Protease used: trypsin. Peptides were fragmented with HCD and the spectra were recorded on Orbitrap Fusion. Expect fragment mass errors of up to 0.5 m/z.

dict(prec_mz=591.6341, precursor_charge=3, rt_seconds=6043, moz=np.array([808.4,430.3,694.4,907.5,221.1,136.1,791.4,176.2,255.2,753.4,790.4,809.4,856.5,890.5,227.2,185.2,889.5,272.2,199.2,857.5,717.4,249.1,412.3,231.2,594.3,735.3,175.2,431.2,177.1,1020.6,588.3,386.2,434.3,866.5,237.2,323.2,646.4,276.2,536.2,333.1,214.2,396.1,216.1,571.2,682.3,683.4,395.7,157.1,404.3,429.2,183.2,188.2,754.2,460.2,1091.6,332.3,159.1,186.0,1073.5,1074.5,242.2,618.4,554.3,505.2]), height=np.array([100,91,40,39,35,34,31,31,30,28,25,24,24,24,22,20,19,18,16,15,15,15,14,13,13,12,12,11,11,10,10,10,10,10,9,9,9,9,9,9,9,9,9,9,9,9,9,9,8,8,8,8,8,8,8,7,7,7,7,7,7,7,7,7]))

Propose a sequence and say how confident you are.
FTTGFQALVNTYGTPR [99%]

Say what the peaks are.
175.2: y1; 272.2: y2; 430.3: y4; 694.4: y6; 808.4: y7; 907.5: y8; 1020.6: y9; 1091.6: y10; 249.1: b2; 554.3: b5; 682.3: b6; 753.4: b7; 866.5: b8; 157.1: y1-H2O; 255.2: y2-NH3; 412.3: y4-H2O; 790.4: y7-H2O; 889.5: y8-H2O; 890.5: y8-NH3; 231.2: b2-H2O; 332.3: b3-H2O; 536.2: b5-H2O; 735.3: b7-H2O; 221.1: a2; 136.1: Y immonium; 431.2: y4 13C; 754.2: b7 13C; 809.4: y7 13C

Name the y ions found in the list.
y1, y2, y4, y6, y7, y8, y9 and y10.

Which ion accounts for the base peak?
The ion at m/z 808.4 is y7, corresponding to the last 7 residues (NTYGTPR), charge 1+.